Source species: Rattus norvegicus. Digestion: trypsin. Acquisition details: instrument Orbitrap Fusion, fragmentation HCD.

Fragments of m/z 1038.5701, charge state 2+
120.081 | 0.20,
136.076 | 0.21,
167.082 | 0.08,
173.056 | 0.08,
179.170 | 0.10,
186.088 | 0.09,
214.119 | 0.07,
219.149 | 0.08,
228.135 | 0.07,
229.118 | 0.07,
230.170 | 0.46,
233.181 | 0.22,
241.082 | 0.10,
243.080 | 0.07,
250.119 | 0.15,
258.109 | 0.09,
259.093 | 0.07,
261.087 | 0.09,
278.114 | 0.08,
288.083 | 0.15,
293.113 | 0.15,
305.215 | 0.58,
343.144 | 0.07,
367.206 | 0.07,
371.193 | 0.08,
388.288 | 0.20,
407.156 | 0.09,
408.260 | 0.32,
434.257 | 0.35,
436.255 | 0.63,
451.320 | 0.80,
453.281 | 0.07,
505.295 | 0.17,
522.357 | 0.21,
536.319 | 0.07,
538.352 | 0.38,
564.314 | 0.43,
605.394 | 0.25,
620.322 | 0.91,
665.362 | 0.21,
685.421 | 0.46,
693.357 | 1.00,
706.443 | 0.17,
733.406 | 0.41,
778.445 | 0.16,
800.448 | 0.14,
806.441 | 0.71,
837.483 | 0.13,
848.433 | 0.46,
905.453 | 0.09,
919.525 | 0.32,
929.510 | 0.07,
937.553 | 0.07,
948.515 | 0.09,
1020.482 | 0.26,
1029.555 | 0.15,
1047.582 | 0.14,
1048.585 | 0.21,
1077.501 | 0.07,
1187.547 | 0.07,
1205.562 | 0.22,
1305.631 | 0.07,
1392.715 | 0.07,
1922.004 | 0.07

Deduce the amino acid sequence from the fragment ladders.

At charge 2+, a precursor m/z of 1038.5701 gives a neutral mass of 2075.126 Da.

y series, reading in from the C-terminus, initial value water plus a proton (19.018):
y1 451.320: +432.302 = K(+304.21)
y2 538.352: +87.032 = S
y3 685.421: +147.069 = F
y4 800.448: +115.027 = D
y6 1029.555: +229.107 = perhaps Q + T (order unknown)
MH+ - last y ion: 1046.58 = a gap of unknown composition

b-ion series, N-terminus onward, starting at 1.007 (a proton):
b1 436.255: +435.248 = M with the terminal +304.21
b2 564.314: +128.059 = Q
b3 693.357: +129.043 = E
b4 806.441: +113.084 = L/I
b5 919.525: +113.084 = L/I
b6 1047.582: +128.057 = Q

So far the sequence reads [TMTpro]-MQELLQ<229.107>DFSK[TMTpro], with masses in place of the unread parts. Mass does not tell L from I, so L stands for either.

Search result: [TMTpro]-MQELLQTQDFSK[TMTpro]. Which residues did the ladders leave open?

TQ weighs 229.106, for the gap of 229.107.
Whole peptide: calculated 2075.122 Da, measured 2075.126.

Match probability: 99%
Fragment annotation:
imm. F	120.081
internal-QE	258.109
cleaved tag	305.215
internal-QEL	371.193
a1	408.260
b1	436.255
y1	451.320
a2	536.319
y2	538.352
b2	564.314
a3	665.362
y3	685.421
b3	693.357
a4	778.445
y4	800.448
b4	806.441
b5	919.525
y6	1029.555
b6	1047.582